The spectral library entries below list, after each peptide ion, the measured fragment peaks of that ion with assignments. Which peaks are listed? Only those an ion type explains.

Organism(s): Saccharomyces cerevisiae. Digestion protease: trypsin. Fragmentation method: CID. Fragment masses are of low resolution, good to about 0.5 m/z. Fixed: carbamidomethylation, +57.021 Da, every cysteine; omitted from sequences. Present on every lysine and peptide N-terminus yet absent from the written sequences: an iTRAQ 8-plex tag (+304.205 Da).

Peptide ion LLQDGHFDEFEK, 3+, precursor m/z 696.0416
1119.3|7 [y6 iso1] 1118.4|20 [y6] 971.3|31 [y5] 968.3|7 [b6] 856.4|22 [y4] 838.2|8 [y4-H2O]
834.9|9 [y11++] 831.4|22 [b5] 818.2|46 [b11++] 774.5|45 [b4] 769.4|12 [y10-H2O++] 753.8|31 [b10++]
727.4|61 [y3] 714.5|8 [y9++] 690.2|17 [prec-H2O+++] 680.3|55 [b9++] 659.3|10 [b3] 656.8|50 [y8++]
628.2|10 [y7++] 615.6|100 [b8++] 580.1|47 [y2] 562.2|9 [y2-H2O] 558.2|25 [b7++] 531.2|8 [b2]
484.8|57 [b6++] 451.2|46 [y1] 418.2|11 [b1]
Assignment confidence: firm, 99%

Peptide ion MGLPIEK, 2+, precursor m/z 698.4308
961.5|2 [y6 iso1] 960.5|26 [y6] 946.5|2 [b6 iso1] 945.4|13 [b6] 903.5|3 [y5] 816.4|10 [b5]
790.5|100 [y4] 693.3|2 [y3] 607.3|9 [b3 iso1] 606.3|74 [b3] 580.2|13 [y2] 578.2|15 [a3]
493.1|13 [b2] 451.2|26 [y1] 436.2|11 [b1] 408.2|6 [a1]
Assignment confidence: firm, 99%

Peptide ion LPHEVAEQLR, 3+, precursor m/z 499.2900
845.3|9 [y7 iso1] 844.3|19 [y7] 716.3|11 [y6 iso1] 715.3|31 [y6] 617.3|7 [y5 iso1] 616.3|27 [y5]
545.2|9 [y4] 540.8|8 [b7++] 539.7|3 [y9++] 516.3|4 [b2 iso1] 515.2|10 [b2] 493.5|16 [prec-H2O+++]
476.4|16 [b6++] 440.9|34 [b5++] 419.3|4 [b1 iso1] 418.2|14 [b1] 417.2|2 [y3 iso1] 416.3|4 [y3]
391.3|100 [b4++] 326.8|42 [b3++] 175.0|3 [y1]
Assignment confidence: firm, 99%